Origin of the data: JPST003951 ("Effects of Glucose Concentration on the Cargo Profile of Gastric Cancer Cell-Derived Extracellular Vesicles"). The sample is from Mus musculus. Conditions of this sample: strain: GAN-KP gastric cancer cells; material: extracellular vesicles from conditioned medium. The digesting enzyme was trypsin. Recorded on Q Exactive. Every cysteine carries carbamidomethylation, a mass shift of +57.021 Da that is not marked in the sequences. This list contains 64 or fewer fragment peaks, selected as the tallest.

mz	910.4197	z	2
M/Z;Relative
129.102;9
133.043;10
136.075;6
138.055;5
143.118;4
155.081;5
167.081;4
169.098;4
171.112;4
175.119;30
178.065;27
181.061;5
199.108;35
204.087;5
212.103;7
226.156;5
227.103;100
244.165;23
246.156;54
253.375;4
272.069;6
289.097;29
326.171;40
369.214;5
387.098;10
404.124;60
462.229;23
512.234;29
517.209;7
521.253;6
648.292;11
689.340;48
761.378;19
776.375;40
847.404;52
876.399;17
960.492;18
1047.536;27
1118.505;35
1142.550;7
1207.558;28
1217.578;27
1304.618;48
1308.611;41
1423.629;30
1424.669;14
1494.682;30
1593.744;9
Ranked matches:
  PEVADTCSLASPASVCR, probability 99%
Modifications: only the fixed ones
Chemical formula: C73H122N22O28S2
Theoretical neutral mass: 1818.8240 Da
Mass error: +0.4 ppm
Backbone bonds with an ion: 12 of 16
Protein's organism: Mus musculus
Order not fixed by the main ion series: P1-E2, P12-A13, S14-C16
Annotated peaks:
- 175.119: y1 +R
- 521.253: y4 +SVC
- 689.340: y6 +PA
- 776.375: y7 +S
- 847.404: y8 +A
- 960.492: y9 +L
- 1047.536: y10 +S
- 1207.558: y11 +C
- 1308.611: y12 +T
- 1423.629: y13 +D
- 1494.682: y14 +A
- 1593.744: y15 +V
- 227.103: b2 +PE
- 326.171: b3 +V
- 512.234: b5 +AD
- 199.108: a2
- 143.118: int(VA-CO)
- 169.098: int(PA)
- 171.112: int(VA)
- 369.214: int(LASP)
- 133.043: imm C(cam)